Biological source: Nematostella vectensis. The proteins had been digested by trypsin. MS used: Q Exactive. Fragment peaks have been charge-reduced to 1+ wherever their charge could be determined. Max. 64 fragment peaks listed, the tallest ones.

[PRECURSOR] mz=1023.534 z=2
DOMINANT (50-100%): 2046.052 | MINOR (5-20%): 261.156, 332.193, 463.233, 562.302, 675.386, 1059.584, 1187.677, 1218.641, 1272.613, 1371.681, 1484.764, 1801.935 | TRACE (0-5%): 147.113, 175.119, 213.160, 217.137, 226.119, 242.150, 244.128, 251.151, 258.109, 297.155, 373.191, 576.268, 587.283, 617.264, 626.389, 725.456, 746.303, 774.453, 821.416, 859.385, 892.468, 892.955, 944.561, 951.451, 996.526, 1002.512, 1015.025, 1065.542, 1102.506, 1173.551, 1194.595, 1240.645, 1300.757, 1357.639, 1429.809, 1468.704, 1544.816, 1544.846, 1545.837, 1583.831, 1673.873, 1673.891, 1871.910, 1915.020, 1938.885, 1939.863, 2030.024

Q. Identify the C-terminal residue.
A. Lysine [K].

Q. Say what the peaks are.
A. y1 at 147.113, y2 at 261.156, y3 at 332.193, y4 at 463.233, y5 at 562.302, y6 at 675.386, y7 at 774.453, y9 at 944.561, y10 at 1059.584, y11 at 1187.677, y12 at 1300.757, y13 at 1429.809, y14 at 1544.846, y15 at 1673.873, y16 at 1801.935, y17 at 1915.020, b3 at 373.191, b5 at 617.264, b6 at 746.303, b7 at 859.385, b9 at 1102.506, b10 at 1173.551, b11 at 1272.613, b12 at 1371.681, b13 at 1484.764, b14 at 1583.831, y2-NH3 at 244.128, y16-H2O++ at 892.468, y16-NH3++ at 892.955, a2 at 217.137, precursor-NH3++ at 1015.025, precursor at 2046.052, int. VL at 213.160, int. LQ at 242.150, int. QE at 258.109, y14 M+1 at 1545.837

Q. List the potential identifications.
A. MLQEDELKDAVVLVMANK
Certainty: 0.99

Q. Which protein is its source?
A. ADP-ribosylation factor 4 (NEMVEDRAFT_v1g238733, A7RJE1), residues 110 to 127 (not unique: other genes encoding it, 1).